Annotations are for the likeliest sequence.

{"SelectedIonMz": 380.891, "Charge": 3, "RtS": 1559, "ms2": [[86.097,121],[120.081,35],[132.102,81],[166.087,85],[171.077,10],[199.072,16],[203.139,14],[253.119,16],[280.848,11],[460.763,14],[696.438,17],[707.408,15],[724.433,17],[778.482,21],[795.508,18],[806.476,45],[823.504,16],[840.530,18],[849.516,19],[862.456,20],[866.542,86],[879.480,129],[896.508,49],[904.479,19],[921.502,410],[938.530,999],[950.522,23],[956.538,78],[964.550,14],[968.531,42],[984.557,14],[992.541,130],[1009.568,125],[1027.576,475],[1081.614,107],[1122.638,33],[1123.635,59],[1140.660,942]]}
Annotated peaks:
132.102: y1+ +L
203.139: y2+ +A
984.557: y9+
724.433: b6+
823.504: b7+ +V
938.530: b8+ +D
1009.568: b9+ +A
707.408: b6-NH3+
806.476: b7-NH3+
921.502: b8-NH3+
460.763: b8-H2O++
992.541: b9-NH3+
696.438: a6+
795.508: a7+
1140.660: p+
86.097: Imm-L/I
ID: RPRARSVDAL
Match confidence: 99%
Alternatives: nothing close
PTMs: none
Theoretical neutral mass: 1139.6523 Da
Matched intensity: 69%
Bond coverage: 5 of 9
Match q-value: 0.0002
Taxon: Homo sapiens
Measured neutral mass: 1139.651 Da
Order not fixed by the main ion series: P2-S6

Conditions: Sample origin: Homo sapiens. The sample: material: ovarian tumor tissue; clinical group: high-grade serous ovarian carcinoma; extract: MHC class I immunoprecipitated peptides (W6/32). Undigested sample; no protease applied. Instrument of acquisition: Q Exactive HF.